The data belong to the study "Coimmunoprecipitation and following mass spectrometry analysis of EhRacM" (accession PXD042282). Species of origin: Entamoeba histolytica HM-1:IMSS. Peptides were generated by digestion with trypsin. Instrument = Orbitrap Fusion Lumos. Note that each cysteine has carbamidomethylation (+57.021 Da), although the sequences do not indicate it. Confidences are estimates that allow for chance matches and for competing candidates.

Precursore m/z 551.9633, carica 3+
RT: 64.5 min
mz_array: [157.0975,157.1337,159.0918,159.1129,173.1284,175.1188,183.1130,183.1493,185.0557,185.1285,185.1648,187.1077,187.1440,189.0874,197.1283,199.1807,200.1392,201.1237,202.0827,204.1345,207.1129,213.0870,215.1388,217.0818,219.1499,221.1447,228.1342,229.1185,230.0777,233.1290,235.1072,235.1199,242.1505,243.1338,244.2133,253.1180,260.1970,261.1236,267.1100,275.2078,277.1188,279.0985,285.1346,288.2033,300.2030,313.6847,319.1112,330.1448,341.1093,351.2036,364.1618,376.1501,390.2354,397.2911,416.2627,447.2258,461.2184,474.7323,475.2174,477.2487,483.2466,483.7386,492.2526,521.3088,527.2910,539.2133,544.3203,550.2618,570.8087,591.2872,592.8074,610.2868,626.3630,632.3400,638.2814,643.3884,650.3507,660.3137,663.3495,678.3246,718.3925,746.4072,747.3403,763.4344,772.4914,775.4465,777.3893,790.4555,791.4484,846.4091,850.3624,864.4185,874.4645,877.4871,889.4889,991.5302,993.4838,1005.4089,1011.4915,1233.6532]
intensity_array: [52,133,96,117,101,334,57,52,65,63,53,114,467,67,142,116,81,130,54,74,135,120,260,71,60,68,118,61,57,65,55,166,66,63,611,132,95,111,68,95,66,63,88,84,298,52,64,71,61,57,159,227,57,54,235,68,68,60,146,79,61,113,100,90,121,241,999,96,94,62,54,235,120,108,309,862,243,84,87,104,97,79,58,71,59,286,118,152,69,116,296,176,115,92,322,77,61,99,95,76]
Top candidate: VSPHEINSFVQQLR, 99%
Modifications: none
Formula: C73H116N22O22
Calculated monoisotopic mass: 1652.8635 Da
Matched intensity: 34%
Cleavages seen: 11 of 13
Protein match: DNA-directed RNA polymerase subunit beta (EHI_186020, C4MAB3)
Position in protein: 546-559
Protein's organism: Entamoeba histolytica
Neutral mass: 1652.868 Da
Order not fixed by the main ion series: V1-S2, P3-H4
Explained peaks:
175.1188: y1
288.2033: y2
416.2627: y3
544.3203: y4
643.3884: y5
790.4555: y6
877.4871: y7
991.5302: y8
1233.6532: y10
187.1077: b2
550.2618: b5
663.3495: b6
777.3893: b7
864.4185: b8
1011.4915: b9
527.2910: y4-NH3
626.3630: y5-NH3
313.6847: y5-NH3 2+
846.4091: b8-H2O
993.4838: b9-H2O
159.1129: a2
364.1618: int PHE
477.2487: int PHEI
591.2872: int PHEIN
678.3246: int PHEINS